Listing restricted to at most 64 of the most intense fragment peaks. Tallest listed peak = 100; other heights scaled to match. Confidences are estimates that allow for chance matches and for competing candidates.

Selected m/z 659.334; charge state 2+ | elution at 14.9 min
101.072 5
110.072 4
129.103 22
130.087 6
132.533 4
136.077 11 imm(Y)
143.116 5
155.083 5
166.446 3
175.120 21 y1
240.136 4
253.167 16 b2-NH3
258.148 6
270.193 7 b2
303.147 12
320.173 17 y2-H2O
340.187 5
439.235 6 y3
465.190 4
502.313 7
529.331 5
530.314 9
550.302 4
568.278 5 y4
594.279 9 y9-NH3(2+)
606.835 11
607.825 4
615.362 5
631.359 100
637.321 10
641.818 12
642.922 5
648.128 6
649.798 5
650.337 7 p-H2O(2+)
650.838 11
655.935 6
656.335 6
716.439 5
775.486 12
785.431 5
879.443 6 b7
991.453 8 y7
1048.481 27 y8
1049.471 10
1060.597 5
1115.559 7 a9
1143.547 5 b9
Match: LRGPYYETYR (confidence 0.99)
Elemental formula: C61H88N16O17
Monoisotopic mass: 1316.6513 Da
Share of listed intensity explained: 32%
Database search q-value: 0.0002
Source protein: Looped-hinge helix DNA binding domain, AbrB (DEACI_1299, A0A8S0XB15)
Taxon: Acididesulfobacillus acetoxydans
Neutral mass: 1316.653 Da
Order taken from the database: L1-R2, P4-Y6, T8-Y9

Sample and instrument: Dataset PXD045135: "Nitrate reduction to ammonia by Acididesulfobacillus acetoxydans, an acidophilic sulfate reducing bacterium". Sample from Acididesulfobacillus acetoxydans. Recorded for this sample: strain: DSM 29876; material: cells; medium: anoxic basal medium with glycerol and yeast extract; time: mid-exponential phase; treatment: nitrate as electron acceptor (20 mM nitrate). Digestion enzyme: trypsin. Spectra were acquired by HCD fragmentation; the instrument was Orbitrap Exploris 480.